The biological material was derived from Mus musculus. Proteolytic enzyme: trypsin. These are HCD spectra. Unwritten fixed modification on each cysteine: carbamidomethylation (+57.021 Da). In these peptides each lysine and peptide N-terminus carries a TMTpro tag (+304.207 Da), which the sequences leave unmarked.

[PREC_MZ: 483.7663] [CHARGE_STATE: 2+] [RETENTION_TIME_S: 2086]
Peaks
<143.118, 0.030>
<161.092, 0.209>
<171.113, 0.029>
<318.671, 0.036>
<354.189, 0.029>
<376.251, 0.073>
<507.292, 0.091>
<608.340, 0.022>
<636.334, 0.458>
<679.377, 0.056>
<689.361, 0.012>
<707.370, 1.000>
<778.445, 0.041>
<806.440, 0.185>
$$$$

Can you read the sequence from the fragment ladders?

Neutral precursor mass: 965.518 Da, from m/z 483.7663 at charge 2+.

With a proton (1.007) as the starting point, the b ladder from the N-terminus reads:
b1 376.251: +375.244 = A with the terminal +304.21
b2 507.292: +131.041 = M
b3 636.334: +129.042 = E
b4 707.370: +71.036 = A
b5 806.440: +99.070 = V
MH+ minus water minus the last b ion: 142.07 = possibly A + A

These steps get as far as AMEAV(142.07 Da), leaving the gaps open.

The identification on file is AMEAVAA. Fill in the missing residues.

142.07: AA, 142.074 by calculation
Calculated mass 965.518 Da; observed 965.518 Da.

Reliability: secure, 98%
Peak identities: 161.092 -> y2, 376.251 -> b1, 507.292 -> b2, 636.334 -> b3, 707.370 -> b4, 806.440 -> b5, 689.361 -> b4-H2O, 608.340 -> a3, 679.377 -> a4, 778.445 -> a5, 143.118 -> int(AV-CO), 171.113 -> int(AV)